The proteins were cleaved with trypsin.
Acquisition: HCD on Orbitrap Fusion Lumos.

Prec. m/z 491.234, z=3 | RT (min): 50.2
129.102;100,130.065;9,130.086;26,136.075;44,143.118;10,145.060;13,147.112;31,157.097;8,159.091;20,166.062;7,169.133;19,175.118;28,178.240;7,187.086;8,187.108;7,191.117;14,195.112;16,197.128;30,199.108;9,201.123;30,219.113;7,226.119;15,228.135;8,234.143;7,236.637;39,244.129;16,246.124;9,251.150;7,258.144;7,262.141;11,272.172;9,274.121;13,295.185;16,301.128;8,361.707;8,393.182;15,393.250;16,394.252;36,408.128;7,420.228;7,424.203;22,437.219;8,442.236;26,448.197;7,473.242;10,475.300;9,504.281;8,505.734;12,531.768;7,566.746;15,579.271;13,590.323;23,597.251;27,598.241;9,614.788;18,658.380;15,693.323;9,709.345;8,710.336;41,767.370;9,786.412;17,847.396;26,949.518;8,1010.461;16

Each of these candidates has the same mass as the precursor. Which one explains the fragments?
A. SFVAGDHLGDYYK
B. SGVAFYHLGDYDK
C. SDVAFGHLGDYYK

B fits best. Matched ions (b and y): 4 for A, 12 for B and 2 for C.

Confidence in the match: near certain
Fragment ions: {"y1-H2O": 129.102, "y1-NH3": 130.086, "imm Y": 136.075, "b2": 145.060, "y1": 147.112, "b3-H2O": 226.119, "GVA internal": 228.135, "b3": 244.129, "y2": 262.141, "y7++": 424.203, "FYH internal": 448.197, "y8++": 505.734, "y9++": 579.271, "y5": 597.251, "y10++": 614.788, "y6": 710.336, "y7": 847.396, "y8": 1010.461}